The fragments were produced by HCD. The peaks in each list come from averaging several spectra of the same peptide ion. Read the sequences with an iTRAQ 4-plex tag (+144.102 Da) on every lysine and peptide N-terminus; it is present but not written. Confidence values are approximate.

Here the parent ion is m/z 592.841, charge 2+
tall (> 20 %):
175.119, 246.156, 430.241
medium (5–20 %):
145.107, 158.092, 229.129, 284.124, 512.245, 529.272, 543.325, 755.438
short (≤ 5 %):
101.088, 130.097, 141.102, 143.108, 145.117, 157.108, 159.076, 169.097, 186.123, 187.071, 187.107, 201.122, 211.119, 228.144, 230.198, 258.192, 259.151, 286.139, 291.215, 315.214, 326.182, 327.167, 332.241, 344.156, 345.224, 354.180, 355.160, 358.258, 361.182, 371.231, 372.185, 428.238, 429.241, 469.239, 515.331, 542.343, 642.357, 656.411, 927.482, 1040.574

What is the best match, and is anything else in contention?
LGDIIPADAR
How sure: confident

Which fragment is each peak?
141.102 int PA-CO; 145.107 tag ion; 157.108 y1-H2O; 158.092 y1-NH3; 159.076 int AD-CO; 169.097 int PA; 175.119 y1; 187.071 int AD; 228.144 y2-H2O; 229.129 y2-NH3; 230.198 a1; 246.156 y2; 258.192 b1; 284.124 int PAD; 286.139 int GDI; 315.214 b2; 344.156 y3-NH3; 355.160 int PADA; 361.182 y3; 430.241 b3; 512.245 y5-NH3; 515.331 a4; 529.272 y5; 543.325 b4; 642.357 y6; 656.411 b5; 755.438 y7; 927.482 y9

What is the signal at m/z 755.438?
m/z 755.438 = y7; the last 7 residues (IIPADAR), charge 1+.

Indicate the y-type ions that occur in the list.
y1, y2, y3, y5, y6, y7 and y9.